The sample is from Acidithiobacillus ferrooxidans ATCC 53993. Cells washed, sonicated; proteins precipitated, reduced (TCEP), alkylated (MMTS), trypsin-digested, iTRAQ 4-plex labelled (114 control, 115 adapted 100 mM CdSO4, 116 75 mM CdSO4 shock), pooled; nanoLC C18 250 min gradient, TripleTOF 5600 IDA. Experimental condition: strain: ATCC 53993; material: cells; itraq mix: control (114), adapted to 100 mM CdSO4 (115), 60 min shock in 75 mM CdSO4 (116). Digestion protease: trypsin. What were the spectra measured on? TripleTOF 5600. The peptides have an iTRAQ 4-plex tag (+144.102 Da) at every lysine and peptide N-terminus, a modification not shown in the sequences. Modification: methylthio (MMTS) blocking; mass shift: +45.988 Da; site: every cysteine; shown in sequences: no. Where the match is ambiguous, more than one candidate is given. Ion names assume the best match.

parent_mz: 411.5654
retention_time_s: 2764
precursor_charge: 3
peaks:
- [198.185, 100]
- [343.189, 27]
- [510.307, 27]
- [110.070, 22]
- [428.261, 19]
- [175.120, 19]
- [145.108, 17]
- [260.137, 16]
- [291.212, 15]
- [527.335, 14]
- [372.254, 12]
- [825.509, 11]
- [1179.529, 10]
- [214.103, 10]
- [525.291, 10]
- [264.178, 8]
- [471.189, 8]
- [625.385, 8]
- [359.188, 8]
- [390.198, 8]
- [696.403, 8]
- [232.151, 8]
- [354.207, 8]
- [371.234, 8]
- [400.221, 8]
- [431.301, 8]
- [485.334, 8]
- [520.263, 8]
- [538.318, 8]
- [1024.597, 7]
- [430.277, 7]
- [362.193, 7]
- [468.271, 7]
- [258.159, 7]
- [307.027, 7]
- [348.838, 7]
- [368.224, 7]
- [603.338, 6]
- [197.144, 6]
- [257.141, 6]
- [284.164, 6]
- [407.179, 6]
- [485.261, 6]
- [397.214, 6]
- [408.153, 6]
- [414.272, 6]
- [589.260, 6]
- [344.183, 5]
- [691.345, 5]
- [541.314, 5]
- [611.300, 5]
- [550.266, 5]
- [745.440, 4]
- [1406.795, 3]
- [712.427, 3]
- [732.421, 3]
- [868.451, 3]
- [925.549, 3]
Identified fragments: 175.120 y1, 260.137 b1, 264.178 y4++, 407.179 b2, 510.307 y4-NH3, 520.263 b3, 527.335 y4, 696.403 y6-NH3
Possible identities:
#1 DM[Oxidation]LSVPVRR, high, 99%
Modifications: oxidation on M2 | Chemical formula: C49[13C]3H93N16[15N]O15S | Theoretical neutral mass: 1231.6829 Da | Precursor mass error: -6.9 ppm | Explained intensity: 18% | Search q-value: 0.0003 | From protein: LysR family transcriptional regulator (DN052_09010, A0A2W1KMQ3) | Measured neutral mass: 1231.674 Da